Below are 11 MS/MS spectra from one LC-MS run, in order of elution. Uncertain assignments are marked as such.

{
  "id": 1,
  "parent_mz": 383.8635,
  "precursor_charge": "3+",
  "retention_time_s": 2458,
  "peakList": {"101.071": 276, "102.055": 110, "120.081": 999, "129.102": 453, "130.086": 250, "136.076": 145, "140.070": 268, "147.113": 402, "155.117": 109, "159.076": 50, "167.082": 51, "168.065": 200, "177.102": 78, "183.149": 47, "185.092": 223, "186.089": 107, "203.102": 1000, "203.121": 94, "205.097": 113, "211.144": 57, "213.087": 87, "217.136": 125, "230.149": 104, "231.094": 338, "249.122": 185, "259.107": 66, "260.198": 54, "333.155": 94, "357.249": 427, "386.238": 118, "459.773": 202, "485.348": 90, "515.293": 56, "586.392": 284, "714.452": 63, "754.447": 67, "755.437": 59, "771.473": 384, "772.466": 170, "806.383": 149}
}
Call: VMISGYHGTGK
Est. probability: 60%
Runners-up: another sequence or form - 40%
Labelled peaks:
129.102	y(1)-H2O
130.086	y(1)-NH3
136.076	imm Y
147.113	y(1)
203.121	a(2)
806.383	y(8)
Likely also present: TEFGQTKPLK [z=3] - y(2) 260.198, y(3) 357.249, y(4) 485.348, y(5) 586.392, y(6) 714.452, y(7) 771.473

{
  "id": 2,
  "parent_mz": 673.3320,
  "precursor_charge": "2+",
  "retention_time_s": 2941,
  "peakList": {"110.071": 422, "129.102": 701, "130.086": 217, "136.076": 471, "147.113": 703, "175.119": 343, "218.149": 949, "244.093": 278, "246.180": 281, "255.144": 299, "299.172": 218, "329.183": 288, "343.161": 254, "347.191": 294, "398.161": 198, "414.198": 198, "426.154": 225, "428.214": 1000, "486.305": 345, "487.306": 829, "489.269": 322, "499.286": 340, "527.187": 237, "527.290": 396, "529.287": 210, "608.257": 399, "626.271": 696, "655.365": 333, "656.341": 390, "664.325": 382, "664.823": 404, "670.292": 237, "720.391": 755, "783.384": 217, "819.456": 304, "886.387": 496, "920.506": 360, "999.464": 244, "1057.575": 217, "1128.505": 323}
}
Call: C(+57.02)GAHTVPYIEAK
Est. probability: 99%
Mods: carbamidomethylation on C1
Formula: C59H92N16O18S
Residues the ladder does not order: C1-A3, P7-Y8
Labelled peaks:
110.071	imm H
129.102	y(1)-H2O
130.086	y(1)-NH3
136.076	imm Y
147.113	y(1)
218.149	y(2)
329.183	y(3)-H2O
347.191	y(3)
398.161	a(4)
426.154	b(4)
529.287	y(9)(2+)
608.257	b(6)-H2O
626.271	b(6)
664.325	precursor-H2O(2+)
664.823	precursor-NH3(2+)
720.391	y(6)
819.456	y(7)
886.387	b(8)
920.506	y(8)
999.464	b(9)
1057.575	y(9)
1128.505	b(10)

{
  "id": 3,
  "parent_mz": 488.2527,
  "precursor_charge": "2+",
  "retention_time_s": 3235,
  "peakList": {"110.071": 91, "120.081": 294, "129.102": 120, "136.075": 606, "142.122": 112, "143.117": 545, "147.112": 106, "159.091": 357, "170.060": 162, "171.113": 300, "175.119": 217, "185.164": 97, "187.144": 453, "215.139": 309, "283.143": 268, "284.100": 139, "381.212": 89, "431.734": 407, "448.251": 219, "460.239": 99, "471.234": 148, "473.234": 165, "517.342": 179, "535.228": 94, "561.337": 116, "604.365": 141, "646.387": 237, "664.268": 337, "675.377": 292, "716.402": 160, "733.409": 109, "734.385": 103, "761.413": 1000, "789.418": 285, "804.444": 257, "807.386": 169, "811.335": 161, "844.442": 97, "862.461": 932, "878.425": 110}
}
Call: WNNLSVSR
Est. probability: 99%
Mods: none
Formula: C42H66N14O13
Residues the ladder does not order: S5-S7
Labelled peaks:
159.091	imm W
175.119	y(1)
284.100	b(2)-NH3
448.251	y(4)
561.337	y(5)
675.377	y(6)
789.418	y(7)

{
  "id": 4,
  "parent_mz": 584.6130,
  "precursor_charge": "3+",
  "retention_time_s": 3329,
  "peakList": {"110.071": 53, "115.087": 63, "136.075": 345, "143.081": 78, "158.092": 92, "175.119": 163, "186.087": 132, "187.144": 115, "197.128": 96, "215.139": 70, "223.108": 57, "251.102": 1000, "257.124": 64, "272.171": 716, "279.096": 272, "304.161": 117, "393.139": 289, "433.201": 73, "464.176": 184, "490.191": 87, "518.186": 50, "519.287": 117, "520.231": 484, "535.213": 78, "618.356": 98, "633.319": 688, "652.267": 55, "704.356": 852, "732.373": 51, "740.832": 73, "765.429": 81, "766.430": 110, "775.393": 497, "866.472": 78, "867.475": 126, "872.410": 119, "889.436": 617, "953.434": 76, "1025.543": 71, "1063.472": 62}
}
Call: YSNEWHVQHLADPR
Est. probability: 60%
Runners-up: another sequence or form - 40%
Labelled peaks:
110.071	imm H
136.075	imm Y
158.092	y(1)-NH3
175.119	y(1)
223.108	a(2)
251.102	b(2)
272.171	y(2)
740.832	b(12)(2+)
Likely also present: DYNAALSEER [z=2] - b(2) 279.096, y(2) 304.161, b(3) 393.139, b(4) 464.176, b(5) 535.213, y(5) 633.319, y(6) 704.356, y(7) 775.393, y(8) 889.436

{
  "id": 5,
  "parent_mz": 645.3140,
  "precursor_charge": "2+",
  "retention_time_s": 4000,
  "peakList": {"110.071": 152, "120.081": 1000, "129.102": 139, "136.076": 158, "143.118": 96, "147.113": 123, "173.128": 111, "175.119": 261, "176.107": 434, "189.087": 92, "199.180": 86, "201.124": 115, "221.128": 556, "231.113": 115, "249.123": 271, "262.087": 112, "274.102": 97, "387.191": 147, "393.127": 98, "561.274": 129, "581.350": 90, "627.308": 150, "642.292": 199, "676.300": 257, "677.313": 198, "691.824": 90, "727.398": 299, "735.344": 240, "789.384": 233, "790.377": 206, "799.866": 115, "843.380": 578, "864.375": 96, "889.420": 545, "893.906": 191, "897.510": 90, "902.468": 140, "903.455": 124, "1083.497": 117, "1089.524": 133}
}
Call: M(+15.99)NMAVPLGSEPK
Est. probability: 75%
Runners-up: MNM(+15.99)AVPLGSEPK - 15%
The site of the modification is ambiguous.
Labelled peaks under the best match:
129.102	y(1)-H2O
147.113	y(1)
262.087	b(2)
393.127	b(3)
727.398	y(7)
897.510	y(9)

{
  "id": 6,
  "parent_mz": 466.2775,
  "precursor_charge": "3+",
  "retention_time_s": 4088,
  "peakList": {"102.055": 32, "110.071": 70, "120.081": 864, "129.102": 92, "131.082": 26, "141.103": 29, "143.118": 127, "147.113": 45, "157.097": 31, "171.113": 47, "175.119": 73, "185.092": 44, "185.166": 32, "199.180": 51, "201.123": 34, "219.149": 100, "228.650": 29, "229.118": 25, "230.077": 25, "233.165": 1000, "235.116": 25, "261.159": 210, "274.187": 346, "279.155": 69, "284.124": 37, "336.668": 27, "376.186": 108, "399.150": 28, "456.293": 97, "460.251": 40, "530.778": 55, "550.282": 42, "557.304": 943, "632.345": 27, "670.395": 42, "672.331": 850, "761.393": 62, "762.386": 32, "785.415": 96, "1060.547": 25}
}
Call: SPVTLKDVTPIAR
Est. probability: 90%
Mods: none
Formula: C62H109N17O19
Residues the ladder does not order: S1-P2, V3-T9, P10-A12
Labelled peaks:
157.097	a(2)
175.119	y(1)
185.092	b(2)
228.650	y(4)(2+)
456.293	y(4)
Likely also present: FIDPADVR [z=2] - b(2) 261.159, y(2) 274.187, b(3) 376.186, y(4) 460.251, y(5) 557.304, y(6) 672.331, y(7) 785.415

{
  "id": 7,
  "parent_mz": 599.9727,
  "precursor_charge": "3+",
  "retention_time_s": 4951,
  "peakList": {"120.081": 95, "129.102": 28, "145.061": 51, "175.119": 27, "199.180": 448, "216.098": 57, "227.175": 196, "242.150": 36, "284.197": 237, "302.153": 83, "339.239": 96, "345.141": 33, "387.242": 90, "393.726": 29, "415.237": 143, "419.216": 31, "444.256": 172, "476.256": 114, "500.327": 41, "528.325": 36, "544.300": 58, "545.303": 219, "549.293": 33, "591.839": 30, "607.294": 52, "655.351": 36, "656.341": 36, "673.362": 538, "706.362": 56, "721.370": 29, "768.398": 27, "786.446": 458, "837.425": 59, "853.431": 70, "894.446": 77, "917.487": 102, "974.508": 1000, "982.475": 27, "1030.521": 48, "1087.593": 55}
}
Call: AGLDPDKAPATWDDVVK
Est. probability: 60%
Runners-up: another sequence or form - 40%
Labelled peaks:
129.102	y(1)-H2O
242.150	b(3)
721.370	y(13)(2+)
768.398	b(8)
1030.521	y(9)
Likely also present: LLGMIQTPATR [z=2] - y(1) 175.119, b(2) 227.175, b(3) 284.197, b(4) 415.237, y(4) 444.256, b(5) 528.325, y(5) 545.303, y(6) 673.362, y(7) 786.446, y(8) 917.487, y(9) 974.508, y(10) 1087.593

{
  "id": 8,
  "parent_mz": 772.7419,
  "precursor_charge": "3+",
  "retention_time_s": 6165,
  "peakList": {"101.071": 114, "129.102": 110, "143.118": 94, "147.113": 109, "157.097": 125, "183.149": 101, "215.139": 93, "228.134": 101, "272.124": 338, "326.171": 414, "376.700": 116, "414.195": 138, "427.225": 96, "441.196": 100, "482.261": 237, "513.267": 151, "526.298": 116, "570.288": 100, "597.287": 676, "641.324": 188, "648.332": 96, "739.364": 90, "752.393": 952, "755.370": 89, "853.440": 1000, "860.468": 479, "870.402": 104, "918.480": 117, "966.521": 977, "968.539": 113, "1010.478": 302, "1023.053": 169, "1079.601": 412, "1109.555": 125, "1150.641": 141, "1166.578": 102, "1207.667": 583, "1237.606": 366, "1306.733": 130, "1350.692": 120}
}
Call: VGDPLDPSTQVGAIITPEHLEK
Est. probability: 99%
Mods: none
Formula: C102H166N26O35
Residues the ladder does not order: V1-G2, P4-L5, P7-Q10, P17-E18, H19-E21
Labelled peaks:
101.071	imm Q
129.102	a(2)
147.113	y(1)
157.097	b(2)
215.139	internal-IT
228.134	internal-QV
272.124	b(3)
326.171	internal-DPL
376.700	y(6)(2+)
414.195	internal-PSTQ
427.225	y(7)(2+)
441.196	internal-DPLD
482.261	b(5)
513.267	internal-PSTQV
526.298	y(4)
570.288	internal-PSTQVG
597.287	b(6)
752.393	y(6)
853.440	y(7)
860.468	y(16)(2+)
966.521	y(8)
1010.478	b(10)
1023.053	y(19)(2+)
1079.601	y(9)
1109.555	b(11)
1150.641	y(10)
1166.578	b(12)
1207.667	y(11)
1237.606	b(13)
1306.733	y(12)
1350.692	b(14)

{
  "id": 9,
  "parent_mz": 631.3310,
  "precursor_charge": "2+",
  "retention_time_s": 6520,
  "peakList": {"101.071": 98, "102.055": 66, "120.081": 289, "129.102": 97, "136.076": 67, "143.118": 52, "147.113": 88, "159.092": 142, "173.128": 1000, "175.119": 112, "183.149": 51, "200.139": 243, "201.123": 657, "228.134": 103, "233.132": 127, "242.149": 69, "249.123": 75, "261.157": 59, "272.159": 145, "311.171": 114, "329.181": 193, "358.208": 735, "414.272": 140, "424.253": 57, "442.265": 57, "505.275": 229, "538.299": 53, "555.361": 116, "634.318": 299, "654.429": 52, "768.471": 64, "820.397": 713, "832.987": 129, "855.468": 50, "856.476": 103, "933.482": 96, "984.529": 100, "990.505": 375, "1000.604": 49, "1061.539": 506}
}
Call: SLAGLWEFPGGK
Est. probability: 99%
Mods: none
Formula: C60H88N14O16
Residues the ladder does not order: S1-L2
Labelled peaks:
102.055	imm E
120.081	imm F
129.102	y(1)-H2O
147.113	y(1)
159.092	imm W
173.128	a(2)
201.123	b(2)
242.149	internal-LAG
261.157	y(3)
272.159	b(3)
311.171	b(4)-H2O
329.181	b(4)
358.208	y(4)
414.272	a(5)
424.253	b(5)-H2O
442.265	b(5)
505.275	y(5)
634.318	y(6)
820.397	y(7)
933.482	y(8)
990.505	y(9)
1061.539	y(10)

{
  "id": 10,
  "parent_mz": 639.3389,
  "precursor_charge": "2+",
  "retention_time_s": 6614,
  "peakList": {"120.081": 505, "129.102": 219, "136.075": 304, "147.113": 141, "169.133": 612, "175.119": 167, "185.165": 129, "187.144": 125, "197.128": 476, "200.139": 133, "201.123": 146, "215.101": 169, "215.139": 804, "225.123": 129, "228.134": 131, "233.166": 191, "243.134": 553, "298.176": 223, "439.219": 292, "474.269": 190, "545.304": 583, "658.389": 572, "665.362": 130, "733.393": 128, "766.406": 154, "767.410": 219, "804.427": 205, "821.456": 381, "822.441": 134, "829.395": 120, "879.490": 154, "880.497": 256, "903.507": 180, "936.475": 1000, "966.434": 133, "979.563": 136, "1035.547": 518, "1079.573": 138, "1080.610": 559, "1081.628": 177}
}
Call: ELVDYLAEVAR
Est. probability: 99%
Mods: none
Formula: C57H92N14O19
Protein match: Peptidase S8/S53 domain-containing protein (pRL80013, Q1M9J3)
Species: Rhizobium johnstonii
Residues the ladder does not order: E1-L2, E8-A10
Labelled peaks:
136.075	imm Y
175.119	y(1)
215.101	internal-VD
215.139	a(2)
225.123	b(2)-H2O
243.134	b(2)
439.219	b(4)-H2O
474.269	y(4)
545.304	y(5)
658.389	y(6)
821.456	y(7)
936.475	y(8)
1035.547	y(9)

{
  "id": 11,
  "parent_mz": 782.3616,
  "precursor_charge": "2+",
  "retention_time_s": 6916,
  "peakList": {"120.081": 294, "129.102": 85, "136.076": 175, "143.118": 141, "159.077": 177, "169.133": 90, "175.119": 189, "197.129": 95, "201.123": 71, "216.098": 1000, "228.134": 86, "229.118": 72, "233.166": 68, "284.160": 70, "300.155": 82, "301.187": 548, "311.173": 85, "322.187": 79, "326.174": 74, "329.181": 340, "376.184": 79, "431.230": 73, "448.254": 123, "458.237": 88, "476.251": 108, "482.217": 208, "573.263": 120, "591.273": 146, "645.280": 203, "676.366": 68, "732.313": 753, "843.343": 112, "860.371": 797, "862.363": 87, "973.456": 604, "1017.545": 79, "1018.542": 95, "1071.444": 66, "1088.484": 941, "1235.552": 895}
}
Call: TGGLFDLQSYC(+57.02)FR
Est. probability: 90%
Mods: carbamidomethylation on C11
Formula: C70H102N18O21S
Residues the ladder does not order: T1-G2
Labelled peaks:
120.081	imm F
136.076	imm Y
159.077	b(2)
175.119	y(1)
201.123	internal-DL-CO
216.098	b(3)
228.134	internal-GGL
229.118	internal-DL
301.187	a(4)
311.173	b(4)-H2O
322.187	y(2)
329.181	b(4)
376.184	internal-LFD
448.254	a(5)
458.237	b(5)-H2O
476.251	b(5)
482.217	y(3)
573.263	b(6)-H2O
591.273	b(6)
645.280	y(4)
732.313	y(5)
843.343	y(6)-NH3
860.371	y(6)
973.456	y(7)
1088.484	y(8)
1235.552	y(9)

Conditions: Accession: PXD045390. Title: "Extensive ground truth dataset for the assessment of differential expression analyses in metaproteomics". The enzyme used for digestion was trypsin. Recorded with HCD fragmentation (instrument: Orbitrap Exploris 480).